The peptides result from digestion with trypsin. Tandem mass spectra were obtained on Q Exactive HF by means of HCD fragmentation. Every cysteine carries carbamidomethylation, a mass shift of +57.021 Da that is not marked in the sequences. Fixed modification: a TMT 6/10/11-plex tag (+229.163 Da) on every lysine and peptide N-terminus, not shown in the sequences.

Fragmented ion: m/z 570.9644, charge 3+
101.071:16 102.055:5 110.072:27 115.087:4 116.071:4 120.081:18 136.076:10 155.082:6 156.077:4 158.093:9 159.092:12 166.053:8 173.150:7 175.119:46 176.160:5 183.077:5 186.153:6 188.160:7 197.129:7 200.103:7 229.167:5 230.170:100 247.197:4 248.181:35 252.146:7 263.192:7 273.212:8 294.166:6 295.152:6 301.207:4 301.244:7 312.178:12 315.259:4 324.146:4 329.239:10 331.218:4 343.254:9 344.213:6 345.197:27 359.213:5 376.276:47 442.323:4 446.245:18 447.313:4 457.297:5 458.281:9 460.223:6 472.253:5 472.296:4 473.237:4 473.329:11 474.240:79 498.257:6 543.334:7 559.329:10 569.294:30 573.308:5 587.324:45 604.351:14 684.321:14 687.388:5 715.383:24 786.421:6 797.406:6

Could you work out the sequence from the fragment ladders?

Precursor m/z 570.9644 at 3+ works out to 1709.871 Da neutral mass.

y series, C-terminal end first, starting from the mass of water plus a proton (19.018):
y1 175.119: +156.101 = R
y2 312.178: +137.059 = H
y3 498.257: +186.079 = W
y4 569.294: +71.037 = A
y5 684.321: +115.027 = D
y6 797.406: +113.085 = L/I
How far from the last y ion to MH+? 913.47 = a gap, not read here

b ladder from the N-terminus, baseline proton = 1.007:
b1 345.197: +344.190 = D with the terminal +229.16
b2 474.240: +129.043 = E
b3 587.324: +113.084 = L/I
b4 715.383: +128.059 = Q
b5 786.421: +71.038 = A

Between the cleavages of b 786.421 and y 797.406, by the precursor mass: 128.06 = Q

Calculated mass 1709.869 Da; matched peptide DELQAQLDAWHR. The mass differences alone cannot distinguish L from I.

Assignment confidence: almost certain
Annotation:
immonium Q: 101.071
immonium E: 102.055
immonium H: 110.072
y1-NH3: 158.093
immonium W: 159.092
y1: 175.119
int QA: 200.103
whole tag: 230.170
y2-H2O: 294.166
y2-NH3: 295.152
y2: 312.178
int WH: 324.146
b1: 345.197
a2: 446.245
b2: 474.240
y3: 498.257
a3: 559.329
y4: 569.294
b3: 587.324
y5: 684.321
a4: 687.388
b4: 715.383
b5: 786.421
y6: 797.406